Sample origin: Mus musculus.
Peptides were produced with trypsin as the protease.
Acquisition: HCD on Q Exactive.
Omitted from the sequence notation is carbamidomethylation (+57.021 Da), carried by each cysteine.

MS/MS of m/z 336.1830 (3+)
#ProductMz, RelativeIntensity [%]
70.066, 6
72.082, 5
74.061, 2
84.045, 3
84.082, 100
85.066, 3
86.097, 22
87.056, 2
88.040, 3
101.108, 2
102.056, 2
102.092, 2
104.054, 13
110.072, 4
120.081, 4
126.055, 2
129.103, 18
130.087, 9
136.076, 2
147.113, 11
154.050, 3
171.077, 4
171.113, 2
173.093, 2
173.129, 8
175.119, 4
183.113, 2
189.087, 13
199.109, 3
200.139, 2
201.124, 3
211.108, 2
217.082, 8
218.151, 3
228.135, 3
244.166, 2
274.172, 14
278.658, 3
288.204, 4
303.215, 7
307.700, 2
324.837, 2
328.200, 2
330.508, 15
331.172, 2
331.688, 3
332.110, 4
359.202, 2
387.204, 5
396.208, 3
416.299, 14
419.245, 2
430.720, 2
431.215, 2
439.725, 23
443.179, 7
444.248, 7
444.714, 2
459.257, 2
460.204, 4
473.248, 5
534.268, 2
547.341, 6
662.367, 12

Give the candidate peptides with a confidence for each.
KSEDMLRK 99%

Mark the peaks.
- y1, 147.113
- y1²⁺, 74.061
- y2, 303.215
- y3, 416.299
- y4, 547.341
- y4²⁺, 274.172
- y5, 662.367
- y5²⁺, 331.688
- y6²⁺, 396.208
- y7²⁺, 439.725
- b3²⁺, 173.093
- b4, 460.204
- b7²⁺, 430.720
- y1-H2O, 129.103
- y1-NH3, 130.087
- y3-NH3²⁺, 200.139
- y6-H2O²⁺, 387.204
- y7-NH3²⁺, 431.215
- b2-NH3, 199.109
- b4-NH3, 443.179
- a1, 101.108
- parent-NH3³⁺, 330.508
- internal SE-CO, 189.087
- internal SE, 217.082
- internal SED, 332.110
- immonium E-H2O, 84.045
- immonium K-NH3, 84.082
- immonium L/I, 86.097
- immonium D, 88.040
- immonium E, 102.056
- immonium M, 104.054

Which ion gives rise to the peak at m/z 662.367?
m/z 662.367 represents y5, namely the last 5 residues (DMLRK), charge 1+.

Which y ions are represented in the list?
y1, y2, y3, y4, y5, y6 and y7.

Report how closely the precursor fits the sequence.
m/z calculated: 336.1832. Resulting error: -0.5 ppm.